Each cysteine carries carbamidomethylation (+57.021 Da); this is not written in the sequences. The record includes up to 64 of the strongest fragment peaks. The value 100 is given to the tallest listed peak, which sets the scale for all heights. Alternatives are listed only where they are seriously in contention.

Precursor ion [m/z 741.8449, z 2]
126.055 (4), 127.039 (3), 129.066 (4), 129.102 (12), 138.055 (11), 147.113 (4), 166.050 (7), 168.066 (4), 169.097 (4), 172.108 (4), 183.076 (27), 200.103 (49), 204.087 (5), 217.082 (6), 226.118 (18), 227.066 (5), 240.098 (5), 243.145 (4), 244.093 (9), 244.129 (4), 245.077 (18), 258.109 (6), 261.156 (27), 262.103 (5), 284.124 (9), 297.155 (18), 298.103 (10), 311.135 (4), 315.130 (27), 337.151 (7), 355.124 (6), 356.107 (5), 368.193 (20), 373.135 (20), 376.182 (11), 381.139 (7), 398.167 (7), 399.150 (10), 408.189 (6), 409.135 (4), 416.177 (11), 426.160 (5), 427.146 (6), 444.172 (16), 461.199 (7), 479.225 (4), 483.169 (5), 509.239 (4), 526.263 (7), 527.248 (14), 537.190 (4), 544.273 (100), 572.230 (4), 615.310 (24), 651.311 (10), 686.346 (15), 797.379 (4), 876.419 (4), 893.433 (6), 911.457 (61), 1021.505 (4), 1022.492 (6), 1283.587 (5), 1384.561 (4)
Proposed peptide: AQDEQPQAAPADNK
Estimated probability: 0.99
Molecular formula: C60H95N19O25
Calculated monoisotopic mass: 1481.6746 Da
Error: +0.4 ppm
Explained intensity: 82%
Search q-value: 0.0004
Neutral mass: 1481.675 Da
Fragment ions:
* 147.11 = y1
* 261.16 = y2
* 376.18 = y3
* 544.27 = y5
* 615.31 = y6
* 686.35 = y7
* 911.46 = y9
* 1283.59 = y12
* 200.10 = b2
* 315.13 = b3
* 444.17 = b4
* 572.23 = b5
* 129.10 = y1-H2O
* 243.15 = y2-H2O
* 244.13 = y2-NH3
* 526.26 = y5-H2O
* 527.25 = y5-NH3
* 797.38 = y8-NH3
* 1021.51 = y10-H2O
* 1022.49 = y10-NH3
* 183.08 = b2-NH3
* 298.10 = b3-NH3
* 426.16 = b4-H2O
* 427.15 = b4-NH3
* 172.11 = a2
* 416.18 = a4
* 169.10 = int AP
* 217.08 = int DE-CO
* 226.12 = int QP
* 227.07 = int DE-H2O
* 240.10 = int EQ-H2O
* 244.09 = int QD
* 245.08 = int DE
* 258.11 = int EQ
* 284.12 = int PAD
* 297.16 = int PQA
* 355.12 = int QDE-H2O
* 368.19 = int PQAA
* 373.14 = int QDE
* 398.17 = int PADN

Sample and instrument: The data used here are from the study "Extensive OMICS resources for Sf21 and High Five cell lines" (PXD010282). Organisms in this study: Spodoptera frugiperda and Trichoplusia ni. Recorded for this sample: strain: Sf21; material: cells; extract: tryptic peptides, high pH reversed-phase prefractionated; method: MaxQuant Andromeda peak list, HCD FTMS. For digestion, trypsin was used. Note that fragments of known charge are reported as if singly charged.